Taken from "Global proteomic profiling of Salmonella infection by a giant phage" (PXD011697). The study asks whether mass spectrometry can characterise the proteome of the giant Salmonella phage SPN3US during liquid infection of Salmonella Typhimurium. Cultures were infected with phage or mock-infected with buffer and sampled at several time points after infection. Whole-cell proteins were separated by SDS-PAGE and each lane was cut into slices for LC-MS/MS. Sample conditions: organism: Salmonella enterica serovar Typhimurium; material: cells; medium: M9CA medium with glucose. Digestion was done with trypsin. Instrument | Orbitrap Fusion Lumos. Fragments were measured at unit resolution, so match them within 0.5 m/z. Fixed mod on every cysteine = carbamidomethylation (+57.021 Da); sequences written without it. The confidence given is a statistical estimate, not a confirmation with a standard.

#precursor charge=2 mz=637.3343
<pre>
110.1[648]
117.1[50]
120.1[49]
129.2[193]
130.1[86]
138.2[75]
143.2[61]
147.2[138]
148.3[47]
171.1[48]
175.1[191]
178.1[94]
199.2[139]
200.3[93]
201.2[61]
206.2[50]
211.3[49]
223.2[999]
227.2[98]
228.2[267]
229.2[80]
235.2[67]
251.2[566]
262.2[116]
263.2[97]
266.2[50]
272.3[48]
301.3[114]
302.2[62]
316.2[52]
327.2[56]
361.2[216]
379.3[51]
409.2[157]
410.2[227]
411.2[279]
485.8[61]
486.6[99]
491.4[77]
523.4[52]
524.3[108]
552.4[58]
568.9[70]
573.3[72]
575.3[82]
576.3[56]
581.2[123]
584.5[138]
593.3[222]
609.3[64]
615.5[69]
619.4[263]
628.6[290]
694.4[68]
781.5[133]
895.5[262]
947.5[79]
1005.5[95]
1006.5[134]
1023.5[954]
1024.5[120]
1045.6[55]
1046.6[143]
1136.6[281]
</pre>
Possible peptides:
1. HIQNSLGSVYR (prob. 0.99)
Calculated monoisotopic mass: 1272.6575 Da | Measured neutral mass: 1272.654 Da
Ion assignments:
- 175.1: y1
- 524.3: y4
- 581.2: y5
- 694.4: y6
- 781.5: y7
- 895.5: y8
- 1023.5: y9
- 1136.6: y10
- 568.9: y10 2+
- 251.2: b2
- 379.3: b3
- 1005.5: y9-H2O
- 1006.5: y9-NH3
- 361.2: b3-H2O
- 223.2: a2
- 552.4: a5
- 628.6: precursor-H2O 2+
- 1024.5: y9 13C